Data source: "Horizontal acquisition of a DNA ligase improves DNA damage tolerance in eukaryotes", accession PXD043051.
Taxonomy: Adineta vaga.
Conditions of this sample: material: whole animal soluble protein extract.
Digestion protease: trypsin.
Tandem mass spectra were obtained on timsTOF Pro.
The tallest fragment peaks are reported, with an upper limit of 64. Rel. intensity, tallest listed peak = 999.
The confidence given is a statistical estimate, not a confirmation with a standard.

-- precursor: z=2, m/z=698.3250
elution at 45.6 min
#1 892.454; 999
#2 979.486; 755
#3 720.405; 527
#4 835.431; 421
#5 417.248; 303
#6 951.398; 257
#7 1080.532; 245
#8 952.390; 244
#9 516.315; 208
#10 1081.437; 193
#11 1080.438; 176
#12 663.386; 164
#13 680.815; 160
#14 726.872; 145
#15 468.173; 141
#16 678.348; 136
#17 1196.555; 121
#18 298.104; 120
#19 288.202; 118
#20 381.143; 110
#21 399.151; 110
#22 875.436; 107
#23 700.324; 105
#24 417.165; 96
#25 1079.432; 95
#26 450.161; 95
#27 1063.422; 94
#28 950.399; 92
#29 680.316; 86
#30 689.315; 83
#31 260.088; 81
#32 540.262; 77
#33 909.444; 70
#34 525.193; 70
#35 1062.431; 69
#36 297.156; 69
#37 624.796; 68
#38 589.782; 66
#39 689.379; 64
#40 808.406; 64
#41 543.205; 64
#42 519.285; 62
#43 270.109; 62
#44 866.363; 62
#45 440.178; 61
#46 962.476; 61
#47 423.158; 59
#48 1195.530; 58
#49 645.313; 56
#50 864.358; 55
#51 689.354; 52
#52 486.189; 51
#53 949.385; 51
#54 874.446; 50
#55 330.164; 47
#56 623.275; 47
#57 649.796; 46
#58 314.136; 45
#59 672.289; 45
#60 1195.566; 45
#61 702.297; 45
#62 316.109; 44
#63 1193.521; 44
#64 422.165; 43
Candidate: EADTSGN[Deamidated]GFVELR
Chance of being right: 99%
Elemental formula: C58H90N16O24; Mass error: +2.9 ppm; Intensity explained: 56%; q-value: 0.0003
Labelled peaks: 260.088 is int. SGN[Deamidated], 288.202 is y2, 298.104 is b3-H2O, 316.109 is b3, 399.151 is b4-H2O, 417.165 is b4, 417.248 is y3, 486.189 is b5-H2O, 516.315 is y4, 543.205 is b6-H2O, 624.796 is y12-H2O^2+, 663.386 is y5, 689.315 is parent-H2O^2+, 720.405 is y6, 835.431 is y7, 874.446 is y8-H2O, 875.436 is y8-NH3, 892.454 is y8, 962.476 is y9-NH3, 979.486 is y9, 1080.532 is y10, 1195.566 is y11